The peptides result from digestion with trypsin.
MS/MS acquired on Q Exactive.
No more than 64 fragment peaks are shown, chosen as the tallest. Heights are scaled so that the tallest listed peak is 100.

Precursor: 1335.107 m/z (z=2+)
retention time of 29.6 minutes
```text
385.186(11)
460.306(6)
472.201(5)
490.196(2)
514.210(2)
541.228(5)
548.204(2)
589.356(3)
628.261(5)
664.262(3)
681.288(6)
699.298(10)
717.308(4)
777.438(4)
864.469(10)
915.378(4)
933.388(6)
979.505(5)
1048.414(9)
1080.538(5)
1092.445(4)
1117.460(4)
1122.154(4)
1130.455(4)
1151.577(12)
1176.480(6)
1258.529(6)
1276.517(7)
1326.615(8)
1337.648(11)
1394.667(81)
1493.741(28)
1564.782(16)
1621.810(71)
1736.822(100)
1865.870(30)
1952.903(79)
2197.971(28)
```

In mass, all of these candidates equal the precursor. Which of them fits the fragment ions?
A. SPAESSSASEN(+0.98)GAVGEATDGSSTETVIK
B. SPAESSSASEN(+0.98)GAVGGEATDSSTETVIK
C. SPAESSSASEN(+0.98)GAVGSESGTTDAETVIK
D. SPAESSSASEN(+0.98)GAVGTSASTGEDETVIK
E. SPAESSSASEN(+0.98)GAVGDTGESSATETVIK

Choose B, SPAESSSASEN(+0.98)GAVGGEATDSSTETVIK. Matched b and y ions: 18 for A, 21 for B, 16 for C, 16 for D and 16 for E.

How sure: very strong, 99%
Fragment assignments: 460.306 y4, 589.356 y5, 777.438 y7, 864.469 y8, 979.505 y9, 1080.538 y10, 1151.577 y11, 1337.648 y13, 1394.667 y14, 1493.741 y15, 1564.782 y16, 1621.810 y17, 1736.822 y18, 1865.870 y19, 1952.903 y20, 2197.971 y23, 472.201 b5, 717.308 b8, 933.388 b10, 1048.414 b11, 1176.480 b13, 541.228 b6-H2O, 628.261 b7-H2O, 699.298 b8-H2O, 915.378 b10-H2O, 1258.529 b14-NH3